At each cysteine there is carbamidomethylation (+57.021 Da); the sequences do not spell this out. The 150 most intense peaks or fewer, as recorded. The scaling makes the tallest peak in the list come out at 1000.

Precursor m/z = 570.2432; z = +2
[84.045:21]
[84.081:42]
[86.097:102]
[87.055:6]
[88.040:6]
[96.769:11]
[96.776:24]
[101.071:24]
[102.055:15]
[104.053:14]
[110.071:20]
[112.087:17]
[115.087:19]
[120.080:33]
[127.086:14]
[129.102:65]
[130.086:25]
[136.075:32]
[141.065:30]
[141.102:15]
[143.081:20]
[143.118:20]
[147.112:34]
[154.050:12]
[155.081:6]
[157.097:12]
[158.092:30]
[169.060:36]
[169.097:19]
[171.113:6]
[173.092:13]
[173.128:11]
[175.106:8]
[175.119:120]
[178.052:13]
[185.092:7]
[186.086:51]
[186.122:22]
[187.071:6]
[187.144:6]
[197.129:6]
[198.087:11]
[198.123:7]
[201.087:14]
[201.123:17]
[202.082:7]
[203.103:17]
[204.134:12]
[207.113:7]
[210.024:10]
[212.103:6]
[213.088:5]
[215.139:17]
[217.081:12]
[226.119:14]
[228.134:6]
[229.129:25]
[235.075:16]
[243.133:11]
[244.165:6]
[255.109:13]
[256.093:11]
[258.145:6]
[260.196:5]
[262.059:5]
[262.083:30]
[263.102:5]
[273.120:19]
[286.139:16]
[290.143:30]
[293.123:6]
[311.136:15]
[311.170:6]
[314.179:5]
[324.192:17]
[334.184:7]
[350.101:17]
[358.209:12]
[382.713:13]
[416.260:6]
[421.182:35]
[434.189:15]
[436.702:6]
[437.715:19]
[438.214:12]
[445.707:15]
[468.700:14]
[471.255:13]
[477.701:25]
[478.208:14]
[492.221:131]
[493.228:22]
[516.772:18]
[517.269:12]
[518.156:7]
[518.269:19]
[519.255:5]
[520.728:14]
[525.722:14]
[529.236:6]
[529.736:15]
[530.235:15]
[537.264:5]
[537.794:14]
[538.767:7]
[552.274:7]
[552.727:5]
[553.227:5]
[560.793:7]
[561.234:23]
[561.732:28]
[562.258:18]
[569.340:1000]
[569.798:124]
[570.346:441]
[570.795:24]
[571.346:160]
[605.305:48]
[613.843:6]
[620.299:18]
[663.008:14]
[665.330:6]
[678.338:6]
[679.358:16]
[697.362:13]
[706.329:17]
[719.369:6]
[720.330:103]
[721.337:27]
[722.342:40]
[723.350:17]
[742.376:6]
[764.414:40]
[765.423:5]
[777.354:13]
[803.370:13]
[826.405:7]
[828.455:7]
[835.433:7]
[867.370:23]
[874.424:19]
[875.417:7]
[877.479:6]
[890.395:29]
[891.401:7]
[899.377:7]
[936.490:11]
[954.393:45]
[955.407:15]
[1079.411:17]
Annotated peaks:
y1 +R	175.119
y2 +D	290.143
y3 +M	421.182
y4 +A	492.221
y5 +I	605.305
y6 +D	720.330
y7 +M(ox)	867.370
y7++	434.189
y8 +S	954.393
y8++	477.701
b2 +AN	186.086
b3 +S	273.120
y7-CH4SO	803.370
y8-CH4SO	890.395
y8-CH4SO++	445.707
y8-H2O++	468.700
y9-H2O++	525.722
b2-NH3	169.060
b3-H2O	255.109
b3-NH3	256.093
b5-NH3	518.156
a2	158.092
precursor-H2O++	561.234
precursor-NH3++	561.732
internal NS	202.082
internal SM(ox)	235.075
internal SM(ox)D	350.101
Imm-L/I	86.097
Imm-N	87.055
Imm-D	88.040
Imm-M	104.053
Imm-R-NH3	112.087
y4 M+1	493.228
y6 M+1	721.337
y8-CH4SO M+1	891.401
ID: ANSM(ox)DIAMDR - confident
PTMs: oxidation on M4
Theoretical neutral mass: 1138.4747 Da
Matched intensity: 25%
Bond coverage: 8 of 9
Order taken from the database: A1-N2

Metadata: Digestion enzyme: trypsin. The measurements used Q Exactive as the mass spectrometer and HCD for fragmentation.